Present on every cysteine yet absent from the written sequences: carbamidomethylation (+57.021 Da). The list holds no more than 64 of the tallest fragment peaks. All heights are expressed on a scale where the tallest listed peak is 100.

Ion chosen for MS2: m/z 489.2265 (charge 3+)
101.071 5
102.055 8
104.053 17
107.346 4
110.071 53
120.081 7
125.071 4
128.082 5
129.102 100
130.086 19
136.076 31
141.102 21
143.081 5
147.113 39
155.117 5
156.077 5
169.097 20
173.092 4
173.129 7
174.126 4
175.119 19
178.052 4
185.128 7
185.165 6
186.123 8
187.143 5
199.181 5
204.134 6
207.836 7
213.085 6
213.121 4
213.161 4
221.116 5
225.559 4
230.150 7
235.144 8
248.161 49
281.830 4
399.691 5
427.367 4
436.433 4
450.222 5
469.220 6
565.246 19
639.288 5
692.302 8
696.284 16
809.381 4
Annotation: {"imm M": 104.053, "imm H": 110.071, "y1-H2O": 129.102, "y1-NH3": 130.086, "imm Y": 136.076, "a2": 141.102, "y1": 147.113, "b2": 169.097, "y3-H2O++": 173.092, "y2-H2O": 230.150, "y2": 248.161, "y4": 450.222, "b4": 469.220, "y5": 565.246, "b6-H2O": 639.288, "y6": 696.284, "y7": 809.381}
Rank 1: PAYHSTLMDSDTK
ID confidence: 99%
Alternative assignments: none close
Modified residues: none; Theoretical neutral mass: 1464.6555 Da; Error: +1.5 ppm; Backbone bonds with an ion: 8 of 12; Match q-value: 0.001; Neutral mass: 1464.658 Da; Order not shown by the fragments: P1-A2, Y3-H4, S5-T6, S10-D11

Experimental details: Sample origin: Taeniopygia guttata. The sample: run type: fraction series; extract: RIPA buffer protein extract, SDS-PAGE in-gel tryptic digest. The proteins were cleaved with trypsin. Fragmentation: HCD; instrument: Q Exactive.